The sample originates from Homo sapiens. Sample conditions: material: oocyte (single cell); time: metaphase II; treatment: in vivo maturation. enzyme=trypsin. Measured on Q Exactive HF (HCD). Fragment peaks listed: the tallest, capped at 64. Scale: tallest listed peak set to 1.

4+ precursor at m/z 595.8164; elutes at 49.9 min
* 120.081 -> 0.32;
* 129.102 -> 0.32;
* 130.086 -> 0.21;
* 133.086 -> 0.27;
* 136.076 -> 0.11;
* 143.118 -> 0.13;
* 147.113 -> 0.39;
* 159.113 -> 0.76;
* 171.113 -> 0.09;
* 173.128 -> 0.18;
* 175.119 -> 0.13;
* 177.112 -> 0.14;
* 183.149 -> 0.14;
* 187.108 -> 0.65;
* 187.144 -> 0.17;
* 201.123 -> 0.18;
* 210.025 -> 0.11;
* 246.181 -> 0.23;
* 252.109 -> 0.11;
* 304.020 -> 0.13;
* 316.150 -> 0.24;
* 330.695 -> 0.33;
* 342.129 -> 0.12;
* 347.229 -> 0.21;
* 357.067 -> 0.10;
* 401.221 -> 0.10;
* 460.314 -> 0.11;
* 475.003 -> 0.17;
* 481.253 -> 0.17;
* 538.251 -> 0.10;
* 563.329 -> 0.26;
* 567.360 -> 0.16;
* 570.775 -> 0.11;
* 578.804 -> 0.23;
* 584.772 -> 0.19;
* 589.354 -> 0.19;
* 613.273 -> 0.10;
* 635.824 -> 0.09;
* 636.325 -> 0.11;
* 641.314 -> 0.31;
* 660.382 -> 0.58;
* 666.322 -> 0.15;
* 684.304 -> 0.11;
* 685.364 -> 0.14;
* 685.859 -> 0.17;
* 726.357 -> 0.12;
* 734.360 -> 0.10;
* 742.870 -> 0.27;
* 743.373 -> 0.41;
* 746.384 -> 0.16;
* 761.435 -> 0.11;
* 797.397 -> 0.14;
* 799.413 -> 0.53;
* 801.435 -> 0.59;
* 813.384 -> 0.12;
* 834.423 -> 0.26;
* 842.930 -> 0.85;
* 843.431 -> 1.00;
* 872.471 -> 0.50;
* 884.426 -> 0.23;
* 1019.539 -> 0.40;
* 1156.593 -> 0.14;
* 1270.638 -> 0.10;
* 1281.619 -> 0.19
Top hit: VAEDRFPESHLPIQTPGAFLR
Match confidence: 90%
Lower-ranked matches: -
PTMs: none
Precursor error: +1.2 ppm
Bond coverage: 8 of 20
Protein match: Transducin-like enhancer protein 6 (TLE6, Q9H808)
Location: 318-338
Species: Homo sapiens
Observed mass: 2379.236 Da
Cleavage: one end was not made by the enzyme
Order not shown by the fragments: V1-A2, E3-H10, P12-I13, G17-L20
Peak annotations: 120.081: imm. F; 143.118: a2; 171.113: b2; 175.119: y1; 330.695: y6++; 563.329: y5; 584.772: b10++; 641.314: b11++; 660.382: y6; 746.384: b13++; 761.435: y7; 797.397: b7-H2O; 1281.619: b11